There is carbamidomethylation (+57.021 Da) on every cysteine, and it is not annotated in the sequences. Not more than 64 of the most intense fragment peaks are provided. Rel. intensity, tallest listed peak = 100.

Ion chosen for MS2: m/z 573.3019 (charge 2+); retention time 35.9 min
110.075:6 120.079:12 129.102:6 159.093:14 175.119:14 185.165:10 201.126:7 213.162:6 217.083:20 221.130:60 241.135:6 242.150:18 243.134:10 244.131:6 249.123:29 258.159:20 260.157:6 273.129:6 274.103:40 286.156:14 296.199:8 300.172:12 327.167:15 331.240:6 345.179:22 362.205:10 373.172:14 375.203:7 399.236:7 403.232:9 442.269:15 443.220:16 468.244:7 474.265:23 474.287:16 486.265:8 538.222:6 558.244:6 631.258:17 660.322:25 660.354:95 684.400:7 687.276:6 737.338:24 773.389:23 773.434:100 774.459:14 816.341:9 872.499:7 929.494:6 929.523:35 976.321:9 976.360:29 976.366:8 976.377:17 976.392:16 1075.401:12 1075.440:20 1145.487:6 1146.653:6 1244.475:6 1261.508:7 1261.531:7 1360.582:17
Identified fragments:
- 159.093: imm. W
- 175.119: y1
- 217.083: b2
- 274.103: b3
- 345.179: a4
- 373.172: b4
- 403.232: y3
- 468.244: b5-H2O
- 474.265: y4
- 486.265: b5
- 660.354: y5
- 773.434: y6
- 872.499: y7
- 929.523: y8
Shortlist:
- TDGVLWALDR [0.99]
Calculated mass: 1144.5877 Da; Error: +1.4 ppm; Cleavages seen: 7 of 9; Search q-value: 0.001; Neutral mass: 1144.589 Da; Order not shown by the fragments: T1-D2, L8-D9

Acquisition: Source organism: Schistosoma haematobium. Recorded for this sample: strain: Egyptian strain. Protease: trypsin. Mass spectrometer: TripleTOF 5600.